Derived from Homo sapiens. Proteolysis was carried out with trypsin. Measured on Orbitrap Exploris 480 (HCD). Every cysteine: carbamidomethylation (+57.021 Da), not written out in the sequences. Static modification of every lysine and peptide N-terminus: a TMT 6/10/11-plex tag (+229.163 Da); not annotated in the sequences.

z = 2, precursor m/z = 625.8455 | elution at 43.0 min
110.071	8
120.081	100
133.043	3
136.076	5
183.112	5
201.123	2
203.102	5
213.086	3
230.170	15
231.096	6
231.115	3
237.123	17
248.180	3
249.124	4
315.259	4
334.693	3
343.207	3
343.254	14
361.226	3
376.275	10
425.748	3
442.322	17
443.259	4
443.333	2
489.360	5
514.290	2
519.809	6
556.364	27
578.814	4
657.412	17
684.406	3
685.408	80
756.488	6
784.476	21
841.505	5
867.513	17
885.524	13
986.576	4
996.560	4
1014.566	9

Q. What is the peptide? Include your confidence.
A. LVNEVTEFA
Probability: 99%

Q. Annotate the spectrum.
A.
m/z 237.12: y2
m/z 343.25: b1
m/z 442.32: b2
m/z 556.36: b3
m/z 685.41: b4
m/z 784.48: b5
m/z 885.52: b6
m/z 1014.57: b7
m/z 867.51: b6-H2O
m/z 996.56: b7-H2O
m/z 315.26: a1
m/z 657.41: a4
m/z 986.58: a7
m/z 183.11: internal-VT-H2O
m/z 201.12: internal-VT
m/z 203.10: internal-TE-CO
m/z 213.09: internal-TE-H2O
m/z 231.10: internal-TE
m/z 120.08: immonium F
m/z 230.17: intact tag

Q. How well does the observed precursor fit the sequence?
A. Compared with the calculated m/z (625.8451), the error amounts to +0.6 ppm.

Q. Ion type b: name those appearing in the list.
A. b1, b2, b3, b4, b5, b6 and b7.